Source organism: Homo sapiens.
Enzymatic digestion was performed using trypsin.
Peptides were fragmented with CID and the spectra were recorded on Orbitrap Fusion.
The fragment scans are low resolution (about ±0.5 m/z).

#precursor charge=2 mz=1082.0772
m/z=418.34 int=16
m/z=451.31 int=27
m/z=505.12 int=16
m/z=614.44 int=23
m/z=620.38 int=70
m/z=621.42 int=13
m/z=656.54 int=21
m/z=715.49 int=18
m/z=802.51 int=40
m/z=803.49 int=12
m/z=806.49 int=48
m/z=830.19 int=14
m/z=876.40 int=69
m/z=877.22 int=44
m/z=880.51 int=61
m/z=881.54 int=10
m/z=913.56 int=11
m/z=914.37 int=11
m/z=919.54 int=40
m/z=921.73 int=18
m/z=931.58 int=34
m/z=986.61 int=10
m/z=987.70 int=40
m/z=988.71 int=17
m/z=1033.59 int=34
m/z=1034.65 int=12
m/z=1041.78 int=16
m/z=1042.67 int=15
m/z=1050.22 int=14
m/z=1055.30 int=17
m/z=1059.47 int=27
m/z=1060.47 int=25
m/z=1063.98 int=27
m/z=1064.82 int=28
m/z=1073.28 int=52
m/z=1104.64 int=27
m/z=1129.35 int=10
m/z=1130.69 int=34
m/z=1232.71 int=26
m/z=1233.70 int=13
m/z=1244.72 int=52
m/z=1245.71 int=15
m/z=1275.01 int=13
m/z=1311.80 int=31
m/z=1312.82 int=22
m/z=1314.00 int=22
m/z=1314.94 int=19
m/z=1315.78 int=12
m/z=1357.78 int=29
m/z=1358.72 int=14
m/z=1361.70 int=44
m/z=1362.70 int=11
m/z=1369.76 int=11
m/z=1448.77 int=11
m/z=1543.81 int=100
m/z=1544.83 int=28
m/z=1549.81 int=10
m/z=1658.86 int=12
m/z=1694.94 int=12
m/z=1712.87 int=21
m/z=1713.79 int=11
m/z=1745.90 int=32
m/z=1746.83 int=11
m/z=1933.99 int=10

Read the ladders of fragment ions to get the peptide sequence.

With a charge of 2+, the precursor at m/z 1082.0772 amounts to 2162.140 Da as a neutral molecule.

y series, reading in from the C-terminus, initial value water plus a proton (19.018):
y1 451.31: +432.29 = K(+304.21)
y2 614.44: +163.13 = Y
y3 715.49: +101.05 = T
y4 802.51: +87.02 = S
y5 931.58: +129.07 = E
y6 1059.47: +127.89 = Q
y7 1130.69: +71.22 = A
y8 1244.72: +114.03 = N
y9 1357.78: +113.06 = L/I
y? 1543.81: +186.03 = a gap that could be W, or A + D, or E + G, or S + V
y? 1658.86: +115.05 = D
y? 1745.90: +87.04 = S
Delta mass, final y ion to intact peptide (MH+): 417.25 = L/I with the terminal +304.21

b series, N-terminal end first, starting from the mass of a proton (1.007):
b1 418.34: +417.33 = L/I with the terminal +304.21
b3 620.38: +202.04 = a gap that could be A + M, or D + S, or T + T
b? 806.49: +186.11 = a gap that could be W, or A + D, or E + G, or S + V
b? 919.54: +113.05 = L/I
b? 1033.59: +114.05 = N
b? 1104.64: +71.05 = A
b? 1232.71: +128.07 = Q
b? 1361.70: +128.99 = E
b? 1448.77: +87.07 = S
b? 1549.81: +101.04 = T
b? 1712.87: +163.06 = Y
Between the last b ion and the whole peptide (MH+ - H2O): 432.27 = K(+304.21)

That gives (+304.21)-LSD[186.11]LNAQESTYK(+304.21); these steps do not settle the rest. Any L could be I.

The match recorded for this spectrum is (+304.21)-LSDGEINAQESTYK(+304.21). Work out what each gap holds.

- GE: calculated 186.064, observed 186.11
Calculated mass 2162.135 Da; observed 2162.140 Da.

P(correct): 0.99
Ions assigned:
418.34 b_1
451.31 y_1
614.44 y_2
620.38 b_3
621.42 b_3 13C
715.49 y_3
802.51 y_4
803.49 y_4 13C
806.49 b_5
830.19 y_12++
913.56 y_5-H2O
919.54 b_6
931.58 y_5
1033.59 b_7
1034.65 b_7 13C
1059.47 y_6
1073.28 parent-H2O++
1104.64 b_8
1130.69 y_7
1232.71 b_9
1233.70 b_9 13C
1244.72 y_8
1245.71 y_8 13C
1357.78 y_9
1358.72 y_9 13C
1361.70 b_10
1362.70 b_10 13C
1448.77 b_11
1543.81 y_11
1544.83 y_11 13C
1549.81 b_12
1658.86 y_12
1694.94 b_13-H2O
1712.87 b_13
1713.79 b_13 13C
1745.90 y_13
1746.83 y_13 13C